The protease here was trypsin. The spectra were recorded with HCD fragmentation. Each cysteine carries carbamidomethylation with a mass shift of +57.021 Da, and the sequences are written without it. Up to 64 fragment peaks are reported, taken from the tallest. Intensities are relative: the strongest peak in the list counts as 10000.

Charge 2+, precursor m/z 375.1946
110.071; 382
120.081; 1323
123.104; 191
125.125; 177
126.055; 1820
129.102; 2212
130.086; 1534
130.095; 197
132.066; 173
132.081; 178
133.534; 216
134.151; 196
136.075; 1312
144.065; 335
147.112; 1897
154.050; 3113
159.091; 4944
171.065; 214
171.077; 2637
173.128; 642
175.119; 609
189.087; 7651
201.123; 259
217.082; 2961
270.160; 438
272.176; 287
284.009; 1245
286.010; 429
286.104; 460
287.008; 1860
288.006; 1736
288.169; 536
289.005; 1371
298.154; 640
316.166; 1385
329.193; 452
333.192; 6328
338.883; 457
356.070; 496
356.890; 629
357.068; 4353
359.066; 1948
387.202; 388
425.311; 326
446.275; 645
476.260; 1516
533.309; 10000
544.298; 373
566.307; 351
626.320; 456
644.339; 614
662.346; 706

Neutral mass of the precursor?
M = (m/z − 1.00728) × 2 = 748.375 Da.

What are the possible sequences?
{"SESLWK": 0.98}

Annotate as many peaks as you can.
{"147.112": "y1", "333.192": "y2", "446.275": "y3", "533.309": "y4", "662.346": "y5", "217.082": "b2", "129.102": "y1-H2O", "130.086": "y1-NH3", "316.166": "y2-NH3", "644.339": "y5-H2O", "286.104": "b3-H2O", "189.087": "a2", "173.128": "int(SL-CO)", "201.123": "int(SL)", "387.202": "int(SLW)", "159.091": "W immonium"}

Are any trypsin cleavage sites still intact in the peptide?
None.

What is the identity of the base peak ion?
The peak at m/z 533.309 is assigned to y4, which represents the last 4 residues (SLWK), charge 1+.